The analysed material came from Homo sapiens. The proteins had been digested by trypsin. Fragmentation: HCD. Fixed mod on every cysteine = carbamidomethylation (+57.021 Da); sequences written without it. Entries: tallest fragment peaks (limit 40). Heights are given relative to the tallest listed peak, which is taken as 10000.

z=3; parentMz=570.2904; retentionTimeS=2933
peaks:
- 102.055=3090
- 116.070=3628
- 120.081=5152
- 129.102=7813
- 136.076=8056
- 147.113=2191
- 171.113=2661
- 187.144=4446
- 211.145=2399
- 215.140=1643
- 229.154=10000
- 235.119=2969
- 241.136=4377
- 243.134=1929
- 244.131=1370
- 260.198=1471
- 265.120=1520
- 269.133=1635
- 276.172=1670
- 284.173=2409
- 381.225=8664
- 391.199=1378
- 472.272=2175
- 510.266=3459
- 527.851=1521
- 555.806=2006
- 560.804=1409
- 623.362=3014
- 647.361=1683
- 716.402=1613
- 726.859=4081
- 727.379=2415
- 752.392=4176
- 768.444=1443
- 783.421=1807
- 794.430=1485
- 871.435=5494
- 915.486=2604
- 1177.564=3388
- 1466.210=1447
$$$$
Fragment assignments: 147.11 is y1, 284.17 is y2, 381.23 is y3, 510.27 is y4, 623.36 is y5, 752.39 is y6, 1177.56 is y9, 726.86 is y11^2+, 129.10 is y1-H2O, 116.07 is a1, 229.15 is a2, 215.14 is int. EL-CO, 235.12 is int. PH, 243.13 is int. EL, 244.13 is int. KD, 276.17 is int. FK, 391.20 is int. FKD, 102.06 is imm. E, 120.08 is imm. F, 136.08 is imm. Y
ID: (+42.01)-TIFKDFYELEPHK
Probability correct: 99%
PTMs: acetylation on the N-terminus
Calculated monoisotopic mass: 1707.8508 Da
Error: -0.8 ppm
Share of listed intensity explained: 64%
Protein: Glycogen phosphorylase, muscle form (PYGM, P11217)